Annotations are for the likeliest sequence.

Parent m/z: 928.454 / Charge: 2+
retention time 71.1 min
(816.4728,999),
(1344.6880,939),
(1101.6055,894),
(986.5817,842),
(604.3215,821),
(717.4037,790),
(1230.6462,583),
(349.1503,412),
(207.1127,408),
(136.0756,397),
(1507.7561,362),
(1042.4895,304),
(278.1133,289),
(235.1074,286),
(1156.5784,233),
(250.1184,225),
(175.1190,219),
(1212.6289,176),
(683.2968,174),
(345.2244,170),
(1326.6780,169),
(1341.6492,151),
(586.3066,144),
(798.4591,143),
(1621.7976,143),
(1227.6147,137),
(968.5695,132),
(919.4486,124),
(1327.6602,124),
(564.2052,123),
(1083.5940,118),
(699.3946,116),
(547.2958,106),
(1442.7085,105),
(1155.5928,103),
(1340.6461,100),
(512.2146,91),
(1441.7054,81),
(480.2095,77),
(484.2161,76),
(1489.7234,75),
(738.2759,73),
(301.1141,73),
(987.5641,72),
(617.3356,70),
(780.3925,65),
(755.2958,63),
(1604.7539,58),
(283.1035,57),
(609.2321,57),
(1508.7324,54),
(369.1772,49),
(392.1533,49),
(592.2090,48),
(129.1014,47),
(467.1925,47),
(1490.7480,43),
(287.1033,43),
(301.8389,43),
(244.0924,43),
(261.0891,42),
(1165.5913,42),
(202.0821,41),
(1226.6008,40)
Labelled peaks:
m/z 175.1190: y1
m/z 345.2244: y3
m/z 547.2958: y4
m/z 604.3215: y5
m/z 717.4037: y6
m/z 816.4728: y7
m/z 986.5817: y9
m/z 1101.6055: y10
m/z 1230.6462: y11
m/z 1344.6880: y12
m/z 1507.7561: y13
m/z 1621.7976: y14
m/z 235.1074: b2
m/z 349.1503: b3
m/z 512.2146: b4
m/z 755.2958: b6
m/z 1083.5940: y10-H2O
m/z 1212.6289: y11-H2O
m/z 1326.6780: y12-H2O
m/z 1327.6602: y12-NH3
m/z 609.2321: b5-NH3
m/z 738.2759: b6-NH3
m/z 207.1127: a2
m/z 484.2161: a4
m/z 919.4486: p-H2O++
m/z 244.0924: internal NE
m/z 250.1184: internal YN-CO
m/z 278.1133: internal YN
m/z 392.1533: internal NYN
m/z 136.0756: Y immonium
Assignment: AYNYNEDGIVLGW[Oxidation]GLR
Confidence: very likely, 90%
PTMs: oxidation on W13
Calculated monoisotopic mass: 1854.8901 Da
Matched intensity: 76%
Bond coverage: 12 of 15
Protein match: Pyrroloquinoline quinone-dependent pyranose dehydrogenase beta-propeller domain-containing protein (SMACR_09305, A0A8S8ZWW0)
Location: 201-216
Protein's organism: Sordaria macrospora
Neutral mass: 1854.893 Da
Stretches of unproven order: A1-Y2, G8-I9, G14-L15

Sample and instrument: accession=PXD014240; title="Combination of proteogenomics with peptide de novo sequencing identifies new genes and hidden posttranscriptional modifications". The material is from Sordaria macrospora. Cleaved with trypsin.